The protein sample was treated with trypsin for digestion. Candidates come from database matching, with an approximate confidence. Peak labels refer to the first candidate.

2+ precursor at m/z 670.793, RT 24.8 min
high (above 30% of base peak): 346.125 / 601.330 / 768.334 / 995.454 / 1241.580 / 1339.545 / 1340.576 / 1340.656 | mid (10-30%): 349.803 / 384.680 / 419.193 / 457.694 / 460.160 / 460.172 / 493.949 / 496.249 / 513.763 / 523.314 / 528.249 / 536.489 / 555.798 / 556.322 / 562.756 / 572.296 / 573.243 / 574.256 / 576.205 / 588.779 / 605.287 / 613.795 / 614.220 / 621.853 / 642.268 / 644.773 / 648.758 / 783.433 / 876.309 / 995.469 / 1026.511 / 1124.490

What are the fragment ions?
346.125 (b3); 460.172 (b4); 513.763 (y9-H3PO4²⁺); 562.756 (y9²⁺); 573.243 (b5); 601.330 (y5); 642.268 (b6-H3PO4); 768.334 (y6); 783.433 (y7-H3PO4); 995.454 (y8); 1026.511 (y9-H3PO4); 1124.490 (y9); 1340.576 (precursor)

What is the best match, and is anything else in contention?
SEENIS(ph)PDTIR (prob. 0.99)

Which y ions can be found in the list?
y5, y6, y8 and y9.

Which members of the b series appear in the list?
b3, b4 and b5.

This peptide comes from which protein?
Jouberin (AHI1, Q8N157), residues 40 to 50.